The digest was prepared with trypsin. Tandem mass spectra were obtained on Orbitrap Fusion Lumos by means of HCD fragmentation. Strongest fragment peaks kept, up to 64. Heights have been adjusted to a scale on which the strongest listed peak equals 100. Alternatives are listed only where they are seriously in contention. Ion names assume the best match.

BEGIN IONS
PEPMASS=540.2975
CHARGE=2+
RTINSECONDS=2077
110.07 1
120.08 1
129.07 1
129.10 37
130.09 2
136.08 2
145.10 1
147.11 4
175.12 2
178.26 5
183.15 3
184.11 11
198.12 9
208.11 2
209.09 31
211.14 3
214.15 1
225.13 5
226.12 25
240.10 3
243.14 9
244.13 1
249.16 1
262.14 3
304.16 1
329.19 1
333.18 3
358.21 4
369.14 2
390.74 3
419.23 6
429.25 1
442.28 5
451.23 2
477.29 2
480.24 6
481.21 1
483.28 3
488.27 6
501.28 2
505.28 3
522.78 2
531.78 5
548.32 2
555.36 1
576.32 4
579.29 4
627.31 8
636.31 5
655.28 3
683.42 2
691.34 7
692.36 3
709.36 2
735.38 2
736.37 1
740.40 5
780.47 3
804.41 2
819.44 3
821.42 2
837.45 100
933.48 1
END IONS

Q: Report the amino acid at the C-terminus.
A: K (lysine).

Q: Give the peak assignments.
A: 147.11 y1 +K | 262.14 y2 +D | 333.18 y3 +A | 480.24 y4 +F | 627.31 y5 +F | 740.40 y6 +L | 837.45 y7 +P | 419.23 y7²⁺ | 483.28 y8²⁺ +K | 243.14 b2 +NK | 933.48 b8 | 129.10 y1-H2O | 130.09 y1-NH3 | 244.13 y2-H2O | 819.44 y7-H2O | 225.13 b2-H2O | 226.12 b2-NH3 | 531.78 precursor-NH3²⁺ | 183.15 PL-CO internal | 211.14 PL internal | 358.21 PLF internal | 481.21 FFAD internal | 505.28 PLFF internal | 576.32 PLFFA internal | 691.34 PLFFAD internal | 120.08 F immonium

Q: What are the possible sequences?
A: NKPLFFADK (confidence 0.99)
Probable co-eluting peptide: IDKTDYM(+15.99)VGSYGPR, 3+, precursor 539.92. Ions: 175.12 y1 | 329.19 y3 | 579.29 y5 | 636.31 y6 | 735.38 y7